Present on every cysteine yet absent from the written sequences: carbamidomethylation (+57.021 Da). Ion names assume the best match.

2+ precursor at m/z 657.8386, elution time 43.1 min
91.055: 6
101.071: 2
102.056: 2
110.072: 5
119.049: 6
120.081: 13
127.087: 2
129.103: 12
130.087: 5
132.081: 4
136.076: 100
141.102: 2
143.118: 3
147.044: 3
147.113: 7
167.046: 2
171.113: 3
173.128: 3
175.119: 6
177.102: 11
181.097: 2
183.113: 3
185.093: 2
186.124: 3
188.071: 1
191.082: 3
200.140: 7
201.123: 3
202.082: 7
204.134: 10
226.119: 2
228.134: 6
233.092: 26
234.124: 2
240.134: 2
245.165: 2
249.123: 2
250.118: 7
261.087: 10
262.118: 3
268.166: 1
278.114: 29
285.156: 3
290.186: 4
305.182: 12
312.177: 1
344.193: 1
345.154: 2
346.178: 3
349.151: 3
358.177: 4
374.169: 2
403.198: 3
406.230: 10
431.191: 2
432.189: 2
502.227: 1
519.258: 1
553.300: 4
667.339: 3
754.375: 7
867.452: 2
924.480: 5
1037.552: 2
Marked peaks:
mz,ion
120.081,immonium F
129.103,y1-H2O
130.087,y1-NH3
136.076,immonium Y
143.118,internal-LG-CO
147.113,y1
171.113,internal-LG
173.128,internal-LS-CO
183.113,internal-LS-H2O
186.124,y2-H2O
200.140,internal-NL-CO
201.123,internal-LS
202.082,internal-SN
204.134,y2
228.134,internal-NL
234.124,internal-NF-CO
249.123,internal-FT
250.118,a2
261.087,b2-NH3
262.118,internal-NF
278.114,b2
285.156,internal-NLG
305.182,y3
349.151,internal-SNF
374.169,b3-NH3
406.230,y4
431.191,b4-NH3
553.300,y5
667.339,y6
754.375,y7
867.452,y8
924.480,y9
Ranked matches:
#1 YNLGLSNFTTGK - almost certain, 99%
Bond coverage: 10 of 11; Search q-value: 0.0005

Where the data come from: Enzymatic digestion was performed using trypsin. MS2 fragmentation method: HCD.